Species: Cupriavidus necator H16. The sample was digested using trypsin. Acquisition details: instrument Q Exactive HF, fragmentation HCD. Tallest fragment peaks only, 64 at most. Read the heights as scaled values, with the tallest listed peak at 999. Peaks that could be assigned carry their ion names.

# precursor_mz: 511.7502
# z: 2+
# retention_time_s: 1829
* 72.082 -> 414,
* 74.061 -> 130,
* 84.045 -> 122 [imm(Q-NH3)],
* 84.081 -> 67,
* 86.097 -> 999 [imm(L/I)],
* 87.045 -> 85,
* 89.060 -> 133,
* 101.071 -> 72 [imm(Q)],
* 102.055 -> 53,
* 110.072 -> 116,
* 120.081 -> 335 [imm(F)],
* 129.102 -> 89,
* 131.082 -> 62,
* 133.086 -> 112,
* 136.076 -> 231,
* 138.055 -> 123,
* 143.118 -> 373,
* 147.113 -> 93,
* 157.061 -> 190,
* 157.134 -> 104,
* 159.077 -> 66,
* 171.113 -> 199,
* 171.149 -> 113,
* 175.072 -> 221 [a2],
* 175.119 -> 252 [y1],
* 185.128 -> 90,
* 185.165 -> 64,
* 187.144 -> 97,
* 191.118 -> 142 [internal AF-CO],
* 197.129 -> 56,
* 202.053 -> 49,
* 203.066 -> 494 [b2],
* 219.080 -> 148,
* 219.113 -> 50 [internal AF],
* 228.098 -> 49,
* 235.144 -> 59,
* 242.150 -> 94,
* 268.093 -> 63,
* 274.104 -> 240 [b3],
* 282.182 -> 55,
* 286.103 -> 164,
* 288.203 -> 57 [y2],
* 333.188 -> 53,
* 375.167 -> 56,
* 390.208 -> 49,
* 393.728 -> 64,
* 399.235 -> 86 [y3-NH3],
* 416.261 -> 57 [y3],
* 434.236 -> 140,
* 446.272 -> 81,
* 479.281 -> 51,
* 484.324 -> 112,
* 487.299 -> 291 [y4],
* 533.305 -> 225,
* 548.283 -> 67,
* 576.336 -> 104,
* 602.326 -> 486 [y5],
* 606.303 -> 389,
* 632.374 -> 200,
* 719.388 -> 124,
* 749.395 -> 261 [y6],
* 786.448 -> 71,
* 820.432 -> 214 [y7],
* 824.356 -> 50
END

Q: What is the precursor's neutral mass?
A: The expression (m/z − 1.00728) × 2 evaluates to 1021.486 Da.

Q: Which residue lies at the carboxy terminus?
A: It is arginine (R).

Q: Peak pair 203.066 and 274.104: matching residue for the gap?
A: The gap amounts to 71.038; the matching residue is alanine (A) at residue mass 71.037.

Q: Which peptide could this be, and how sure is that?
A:
1) SDAFDAQIR (99%)
Another precursor seems to contribute: GIAM[Oxidation]VVTGTR, 2+, precursor 510.78. Ions: 171.11 b2, 242.15 b3, 333.19 y3, 434.24 y4, 533.31 y5, 632.37 y6